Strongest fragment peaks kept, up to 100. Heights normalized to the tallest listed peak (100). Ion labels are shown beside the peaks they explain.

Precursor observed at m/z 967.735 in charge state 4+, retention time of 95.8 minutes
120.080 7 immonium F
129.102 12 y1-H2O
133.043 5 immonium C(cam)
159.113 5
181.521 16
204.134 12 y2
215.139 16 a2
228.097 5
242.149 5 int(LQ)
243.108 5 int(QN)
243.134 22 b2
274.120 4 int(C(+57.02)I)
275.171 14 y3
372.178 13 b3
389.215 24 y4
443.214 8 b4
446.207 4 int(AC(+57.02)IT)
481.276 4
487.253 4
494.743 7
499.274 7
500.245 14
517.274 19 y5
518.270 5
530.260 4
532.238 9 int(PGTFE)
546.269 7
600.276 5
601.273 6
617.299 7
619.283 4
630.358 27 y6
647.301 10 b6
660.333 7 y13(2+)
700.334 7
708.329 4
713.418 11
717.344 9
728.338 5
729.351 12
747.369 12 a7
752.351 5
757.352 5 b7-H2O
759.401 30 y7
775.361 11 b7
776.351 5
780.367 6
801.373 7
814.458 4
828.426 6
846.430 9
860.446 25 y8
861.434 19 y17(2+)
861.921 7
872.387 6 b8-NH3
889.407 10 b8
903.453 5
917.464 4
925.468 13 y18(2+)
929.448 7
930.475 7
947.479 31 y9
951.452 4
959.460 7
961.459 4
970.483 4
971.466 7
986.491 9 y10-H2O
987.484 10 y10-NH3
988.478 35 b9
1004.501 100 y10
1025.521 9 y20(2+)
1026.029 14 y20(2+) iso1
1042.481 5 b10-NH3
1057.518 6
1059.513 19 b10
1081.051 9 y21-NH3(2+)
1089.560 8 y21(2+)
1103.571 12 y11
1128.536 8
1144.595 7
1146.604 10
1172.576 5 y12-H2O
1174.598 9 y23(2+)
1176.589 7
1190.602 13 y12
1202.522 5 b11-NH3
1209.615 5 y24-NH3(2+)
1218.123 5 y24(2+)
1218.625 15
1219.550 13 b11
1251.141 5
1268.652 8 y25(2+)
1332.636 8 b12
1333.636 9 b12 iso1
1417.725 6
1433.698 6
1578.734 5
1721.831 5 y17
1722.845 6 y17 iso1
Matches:
#1 LEEAGFQNVAC(+57.02)ITSGLQTVKPGTFESVGSTELQNAGK (99%)
Formula: C166H267N45O59S
Theoretical neutral mass: 3866.8996 Da
Intensity explained: 69%
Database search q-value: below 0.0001
Protein match: Rhodanese-like domain-containing protein 9 (KIW84_032379, A0A9D5AYL7)
Location: 156-192
Protein's organism: Pisum sativum

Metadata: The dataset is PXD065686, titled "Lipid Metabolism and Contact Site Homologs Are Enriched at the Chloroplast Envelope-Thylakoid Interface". Sample origin: Lathyrus oleraceus. Sample details: material: chloroplast membrane fraction; extract: sucrose gradient membrane fraction, in-gel tryptic digest. Digestion was done with trypsin. Data were collected on Orbitrap Eclipse.